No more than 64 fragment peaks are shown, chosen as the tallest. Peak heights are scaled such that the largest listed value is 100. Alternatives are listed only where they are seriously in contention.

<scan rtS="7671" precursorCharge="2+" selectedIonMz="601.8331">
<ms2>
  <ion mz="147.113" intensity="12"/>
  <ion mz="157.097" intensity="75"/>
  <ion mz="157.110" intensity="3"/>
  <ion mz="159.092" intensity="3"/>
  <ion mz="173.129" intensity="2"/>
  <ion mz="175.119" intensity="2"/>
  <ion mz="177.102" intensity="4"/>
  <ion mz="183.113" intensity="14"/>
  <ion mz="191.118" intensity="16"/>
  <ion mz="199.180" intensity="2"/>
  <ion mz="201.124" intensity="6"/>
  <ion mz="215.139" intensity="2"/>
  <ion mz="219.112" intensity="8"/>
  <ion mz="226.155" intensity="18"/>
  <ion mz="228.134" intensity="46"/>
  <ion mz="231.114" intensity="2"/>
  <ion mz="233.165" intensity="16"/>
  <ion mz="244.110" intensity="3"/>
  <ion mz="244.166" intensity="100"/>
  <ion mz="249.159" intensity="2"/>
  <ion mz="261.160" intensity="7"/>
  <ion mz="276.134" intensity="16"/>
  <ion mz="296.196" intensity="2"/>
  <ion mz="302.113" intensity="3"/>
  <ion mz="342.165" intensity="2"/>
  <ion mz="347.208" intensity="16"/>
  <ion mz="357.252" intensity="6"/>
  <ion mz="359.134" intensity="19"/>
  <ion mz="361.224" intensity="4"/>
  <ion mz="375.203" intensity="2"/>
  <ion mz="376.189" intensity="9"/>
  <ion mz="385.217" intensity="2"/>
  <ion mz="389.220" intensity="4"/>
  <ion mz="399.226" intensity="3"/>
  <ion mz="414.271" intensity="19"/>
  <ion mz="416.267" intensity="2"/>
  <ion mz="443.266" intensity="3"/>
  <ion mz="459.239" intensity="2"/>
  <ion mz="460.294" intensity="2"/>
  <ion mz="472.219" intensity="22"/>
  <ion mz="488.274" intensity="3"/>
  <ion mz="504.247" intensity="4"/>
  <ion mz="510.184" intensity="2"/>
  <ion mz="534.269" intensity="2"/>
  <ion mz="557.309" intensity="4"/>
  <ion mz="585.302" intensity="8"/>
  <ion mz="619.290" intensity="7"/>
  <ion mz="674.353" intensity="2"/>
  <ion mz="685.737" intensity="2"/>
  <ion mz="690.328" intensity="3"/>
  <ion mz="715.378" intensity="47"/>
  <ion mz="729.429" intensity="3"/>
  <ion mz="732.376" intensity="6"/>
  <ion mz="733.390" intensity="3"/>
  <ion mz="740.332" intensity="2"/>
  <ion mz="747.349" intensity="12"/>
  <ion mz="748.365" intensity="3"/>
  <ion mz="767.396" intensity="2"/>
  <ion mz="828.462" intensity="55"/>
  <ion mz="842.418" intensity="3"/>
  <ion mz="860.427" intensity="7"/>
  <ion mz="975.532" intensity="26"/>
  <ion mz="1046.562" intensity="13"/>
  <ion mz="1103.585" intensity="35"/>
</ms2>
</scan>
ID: VGAFLDWGLPK (confident, 99%)
Modified residues: none
Elemental formula: C59H87N13O14
Calculated monoisotopic mass: 1201.6495 Da
Mass error: +1.7 ppm
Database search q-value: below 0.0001
Observed mass: 1201.652 Da
Fragment ions:
* 147.113 = y1
* 244.166 = y2
* 357.252 = y3
* 414.271 = y4
* 715.378 = y6
* 828.462 = y7
* 975.532 = y8
* 488.274 = y8²⁺
* 1046.562 = y9
* 1103.585 = y10
* 157.097 = b2
* 228.134 = b3
* 375.203 = b4
* 226.155 = y2-H2O
* 585.302 = b6-H2O
* 347.208 = a4
* 191.118 = internal-AF-CO
* 219.112 = internal-AF
* 233.165 = internal-FL-CO
* 244.110 = internal-WG
* 261.160 = internal-FL
* 276.134 = internal-GAF
* 302.113 = internal-DW
* 359.134 = internal-DWG
* 376.189 = internal-FLD
* 389.220 = internal-GAFL
* 472.219 = internal-LDWG
* 159.092 = Imm-W

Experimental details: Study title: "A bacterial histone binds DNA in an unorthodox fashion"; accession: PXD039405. Experimental condition: organism: Bdellovibrio bacteriovorus; material: cells; extract: whole cell extract; method: Q Exactive, HCD, 120 min gradient. Digestion of the proteins employed trypsin. Method used for fragmentation: HCD.